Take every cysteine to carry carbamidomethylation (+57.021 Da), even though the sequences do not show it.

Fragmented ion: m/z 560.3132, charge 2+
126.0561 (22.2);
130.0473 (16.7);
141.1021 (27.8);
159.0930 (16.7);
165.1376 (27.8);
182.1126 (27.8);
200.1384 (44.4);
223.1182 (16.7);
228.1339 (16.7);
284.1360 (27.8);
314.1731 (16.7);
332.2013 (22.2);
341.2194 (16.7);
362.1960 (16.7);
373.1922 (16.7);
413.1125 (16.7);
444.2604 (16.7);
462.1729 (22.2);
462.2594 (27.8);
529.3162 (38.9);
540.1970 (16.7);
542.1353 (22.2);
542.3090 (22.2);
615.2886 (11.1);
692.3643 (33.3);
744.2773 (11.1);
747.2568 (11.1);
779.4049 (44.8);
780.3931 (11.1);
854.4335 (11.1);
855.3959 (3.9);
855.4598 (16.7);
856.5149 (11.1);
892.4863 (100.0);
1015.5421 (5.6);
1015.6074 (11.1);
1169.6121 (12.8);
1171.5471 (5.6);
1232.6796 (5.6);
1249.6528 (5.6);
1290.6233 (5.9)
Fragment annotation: 159.0930 [immonium W], 200.1384 [a2], 228.1339 [b2], 341.2194 [b3], 529.3162 [y4], 692.3643 [y5], 779.4049 [y6], 892.4863 [y7]
Candidate: NLLSYPWVK
Probability: 0.98
Modified residues: none; Formula: C55H82N12O13; Calculated mass: 1118.6124 Da; Mass error: -0.5 ppm; Explained intensity: 37%; Bonds covered: 4 of 8; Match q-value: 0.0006; Measured neutral mass: 1118.612 Da; Residues whose order the peaks leave open: N1-L2, P6-K9

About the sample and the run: Recorded for this sample: organism: Physcomitrella patens. Enzyme: trypsin. The instrument used was TripleTOF 5600.